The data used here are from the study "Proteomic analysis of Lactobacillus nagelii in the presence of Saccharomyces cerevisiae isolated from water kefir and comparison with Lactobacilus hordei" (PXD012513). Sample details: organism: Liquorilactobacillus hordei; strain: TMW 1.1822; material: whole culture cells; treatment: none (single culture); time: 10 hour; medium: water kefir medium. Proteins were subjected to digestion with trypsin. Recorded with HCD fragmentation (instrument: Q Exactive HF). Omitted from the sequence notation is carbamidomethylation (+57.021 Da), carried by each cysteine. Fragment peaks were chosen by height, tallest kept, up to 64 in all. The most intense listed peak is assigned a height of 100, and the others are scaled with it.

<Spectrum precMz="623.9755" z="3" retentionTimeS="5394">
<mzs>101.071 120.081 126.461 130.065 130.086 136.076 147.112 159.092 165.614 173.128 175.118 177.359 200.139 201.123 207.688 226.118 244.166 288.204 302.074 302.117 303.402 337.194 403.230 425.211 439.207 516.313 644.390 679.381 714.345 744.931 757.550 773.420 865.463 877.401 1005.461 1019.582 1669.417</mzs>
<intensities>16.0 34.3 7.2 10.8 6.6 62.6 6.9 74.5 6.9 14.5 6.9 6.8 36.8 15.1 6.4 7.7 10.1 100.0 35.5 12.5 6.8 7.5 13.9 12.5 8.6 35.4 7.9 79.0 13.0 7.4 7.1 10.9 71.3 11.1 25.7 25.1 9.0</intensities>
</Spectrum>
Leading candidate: AGLNKDDYQWYLDLR 99%
Formula: C85H124N22O26
Matched intensity: 62%
Cleavages seen: 8 of 14
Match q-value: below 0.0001
Protein: Asparagine--tRNA ligase (asnS, A0A3Q8CXE5)
Taxon: Liquorilactobacillus hordei
Fragment annotation: y1 +R 175.12; y2 +L 288.20; y3 +D 403.23; y4 +L 516.31; y5 +Y 679.38; y6 +W 865.46; b7 714.35; b8 +Y 877.40; b8²⁺ 439.21; b9 +Q 1005.46; a2 101.07; imm(Y) 136.08; imm(W) 159.09